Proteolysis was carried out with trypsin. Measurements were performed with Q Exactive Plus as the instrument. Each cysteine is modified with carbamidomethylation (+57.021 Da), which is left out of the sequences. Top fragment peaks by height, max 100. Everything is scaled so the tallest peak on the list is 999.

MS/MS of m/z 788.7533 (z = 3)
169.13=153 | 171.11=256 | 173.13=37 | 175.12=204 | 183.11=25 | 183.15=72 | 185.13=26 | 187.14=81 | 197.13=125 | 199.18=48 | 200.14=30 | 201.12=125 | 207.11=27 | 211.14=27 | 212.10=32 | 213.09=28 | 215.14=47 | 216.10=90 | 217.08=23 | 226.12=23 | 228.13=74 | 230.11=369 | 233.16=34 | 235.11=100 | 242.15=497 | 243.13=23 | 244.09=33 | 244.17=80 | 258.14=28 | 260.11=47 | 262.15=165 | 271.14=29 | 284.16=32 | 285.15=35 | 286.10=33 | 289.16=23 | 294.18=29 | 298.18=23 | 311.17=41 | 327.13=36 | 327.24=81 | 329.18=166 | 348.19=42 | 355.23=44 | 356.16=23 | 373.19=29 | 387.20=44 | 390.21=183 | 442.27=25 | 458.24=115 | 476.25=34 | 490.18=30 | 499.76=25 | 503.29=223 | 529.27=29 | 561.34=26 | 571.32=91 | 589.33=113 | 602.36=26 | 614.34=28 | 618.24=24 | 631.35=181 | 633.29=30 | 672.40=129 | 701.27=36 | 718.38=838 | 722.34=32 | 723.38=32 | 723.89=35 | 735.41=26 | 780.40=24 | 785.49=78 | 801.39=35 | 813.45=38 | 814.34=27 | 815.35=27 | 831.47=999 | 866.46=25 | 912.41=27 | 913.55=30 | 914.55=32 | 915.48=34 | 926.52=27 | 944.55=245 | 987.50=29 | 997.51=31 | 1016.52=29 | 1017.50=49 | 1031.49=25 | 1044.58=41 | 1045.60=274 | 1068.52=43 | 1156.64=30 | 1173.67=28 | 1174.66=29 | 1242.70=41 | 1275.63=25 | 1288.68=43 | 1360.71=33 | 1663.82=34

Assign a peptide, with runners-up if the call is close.
1. GIAISFISSEADQTILSQIQSR (99%)

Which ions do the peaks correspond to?
171.11	b2
173.13	int IS-CO
175.12	y1
183.11	int IS-H2O
185.13	int IA
187.14	int TI-CO
197.13	int TI-H2O
201.12	int IS
207.11	int SF-CO
212.10	int QT-H2O
215.14	int TI
216.10	int SQ
217.08	int SE
230.11	int QT
235.11	int SF
242.15	b3
244.09	int DQ
262.15	y2
311.17	int LSQ-H2O
327.24	a4
329.18	int LSQ
348.19	int ISF
355.23	b4
373.19	y3-NH3
390.21	y3
442.27	b5
503.29	y4
561.34	a6
571.32	b6-H2O
589.33	b6
631.35	y5
718.38	y6
813.45	y7-H2O
831.47	y7
944.55	y8
987.50	b10-H2O
1045.60	y9
1156.64	y10-NH3
1173.67	y10
1174.66	y10 isotope
1288.68	y11